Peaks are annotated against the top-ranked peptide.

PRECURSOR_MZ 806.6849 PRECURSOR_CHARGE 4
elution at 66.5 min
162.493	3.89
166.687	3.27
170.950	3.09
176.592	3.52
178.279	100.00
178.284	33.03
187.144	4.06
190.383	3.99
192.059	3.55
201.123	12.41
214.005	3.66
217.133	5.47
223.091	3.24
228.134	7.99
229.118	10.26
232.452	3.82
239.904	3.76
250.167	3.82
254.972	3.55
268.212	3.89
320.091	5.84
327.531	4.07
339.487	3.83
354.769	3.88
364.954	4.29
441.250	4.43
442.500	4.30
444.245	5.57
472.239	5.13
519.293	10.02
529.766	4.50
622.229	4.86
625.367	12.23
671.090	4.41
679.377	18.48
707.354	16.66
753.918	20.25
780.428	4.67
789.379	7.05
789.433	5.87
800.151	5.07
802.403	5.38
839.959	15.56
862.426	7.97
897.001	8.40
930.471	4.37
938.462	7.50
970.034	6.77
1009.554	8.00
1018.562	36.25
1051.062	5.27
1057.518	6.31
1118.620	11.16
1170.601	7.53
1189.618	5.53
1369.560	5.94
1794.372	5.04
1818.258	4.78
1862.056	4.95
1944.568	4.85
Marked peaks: y11^2+ 625.37, y14^2+ 753.92, y15^2+ 789.43, y16^2+ 839.96, y18^2+ 970.03, y19^2+ 1018.56, y19^3+ 679.38, y21^2+ 1118.62, b2 229.12, b5 472.24, y15-18^2+ 780.43, y19-18^2+ 1009.55, b11-18 1057.52, b12-18 1170.60, a2 201.12, a5 444.25
Candidate sequences:
  DLSGVSSTQISLPFITAGEAGPLHLELTLTR: 0.90
Modifications: none
Formula: C143H235N37O47
Matched intensity: 35%
Cleavages seen: 9 of 30
Taxon: Bacillus subtilis
Precursor neutral mass: 3222.710 Da
Order not shown by the fragments: D1-L2, S3-V5, S6-I10, S11-L12, F14-I15, G18-A20, G21-R31

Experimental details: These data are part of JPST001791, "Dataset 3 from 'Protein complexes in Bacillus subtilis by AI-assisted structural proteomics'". Taxonomy: Bacillus subtilis subsp. subtilis str. 168. Proteins were digested with trypsin. Measurements were performed with Orbitrap Fusion Lumos as the instrument.